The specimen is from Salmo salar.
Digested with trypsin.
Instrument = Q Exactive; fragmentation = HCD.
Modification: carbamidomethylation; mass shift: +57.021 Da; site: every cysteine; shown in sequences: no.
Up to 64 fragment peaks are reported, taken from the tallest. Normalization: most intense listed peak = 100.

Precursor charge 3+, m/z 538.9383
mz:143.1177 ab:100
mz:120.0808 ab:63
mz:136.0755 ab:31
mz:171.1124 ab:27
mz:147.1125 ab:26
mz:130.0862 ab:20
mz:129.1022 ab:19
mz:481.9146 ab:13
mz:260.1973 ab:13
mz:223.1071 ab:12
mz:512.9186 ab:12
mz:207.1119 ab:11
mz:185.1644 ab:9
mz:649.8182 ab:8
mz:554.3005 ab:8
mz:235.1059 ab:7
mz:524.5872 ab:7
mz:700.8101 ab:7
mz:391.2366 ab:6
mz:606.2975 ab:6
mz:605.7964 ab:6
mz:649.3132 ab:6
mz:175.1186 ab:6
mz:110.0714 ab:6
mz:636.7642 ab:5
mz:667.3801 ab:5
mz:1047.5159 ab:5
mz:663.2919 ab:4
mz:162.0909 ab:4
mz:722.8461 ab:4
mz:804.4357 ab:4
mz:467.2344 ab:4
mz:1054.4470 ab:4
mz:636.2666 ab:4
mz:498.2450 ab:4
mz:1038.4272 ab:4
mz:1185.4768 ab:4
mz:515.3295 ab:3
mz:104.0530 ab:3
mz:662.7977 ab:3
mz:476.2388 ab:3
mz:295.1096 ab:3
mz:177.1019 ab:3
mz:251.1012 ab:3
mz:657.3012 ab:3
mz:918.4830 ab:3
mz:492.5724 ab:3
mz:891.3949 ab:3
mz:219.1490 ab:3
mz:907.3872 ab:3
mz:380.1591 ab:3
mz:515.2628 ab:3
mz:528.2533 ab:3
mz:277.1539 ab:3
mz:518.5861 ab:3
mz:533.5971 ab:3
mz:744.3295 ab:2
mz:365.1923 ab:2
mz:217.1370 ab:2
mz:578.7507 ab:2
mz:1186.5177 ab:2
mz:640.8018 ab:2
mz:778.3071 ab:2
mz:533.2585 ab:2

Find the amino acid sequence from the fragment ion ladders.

Neutral precursor mass: 1613.793 Da, from m/z 538.9383 at charge 3+.

y ions in order from the C-terminus, measured from water plus a proton (19.018):
y1 147.1125: +128.0947 = K
y2 260.1973: +113.0848 = L/I
y3 391.2366: +131.0393 = M
y4 554.3005: +163.0639 = Y
y5 667.3801: +113.0796 = L/I
y6 804.4357: +137.0556 = H
y7 918.4830: +114.0473 = N
y8 1047.5159: +129.0329 = E
Final y -> MH+: 567.28 = a stretch that the mass alone does not identify

So far the sequence reads [567.28 Da]ENHLYMLK, with masses in place of the unread parts. Mass does not tell L from I, so L stands for either.

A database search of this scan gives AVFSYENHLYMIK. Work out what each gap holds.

AVFSY accounts for the 567.28 gap (calc. 567.269).
The whole peptide comes to 1613.791 Da, against 1613.793 measured.

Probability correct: 99%
Ions assigned: 104.0530 [M immonium], 110.0714 [H immonium], 120.0808 [F immonium], 129.1022 [y1-18], 130.0862 [y1-17], 136.0755 [Y immonium], 143.1177 [a2], 147.1125 [y1], 171.1124 [b2], 207.1119 [int FS-28], 223.1071 [int SY-28], 235.1059 [int FS], 251.1012 [int SY], 260.1973 [y2], 277.1539 [int LY], 295.1096 [int YM], 365.1923 [int NHL], 391.2366 [y3], 515.2628 [y8-18(2+)], 528.2533 [int NHLY], 533.2585 [prec-17(3+)], 533.5971 [prec-17(3+) isotope], 554.3005 [y4], 605.7964 [y9(2+)], 606.2975 [y9(2+) isotope], 640.8018 [y10-17(2+)], 649.3132 [y10(2+)], 649.8182 [y10(2+) isotope], 667.3801 [y5], 722.8461 [y11(2+)], 804.4357 [y6], 918.4830 [y7], 1047.5159 [y8]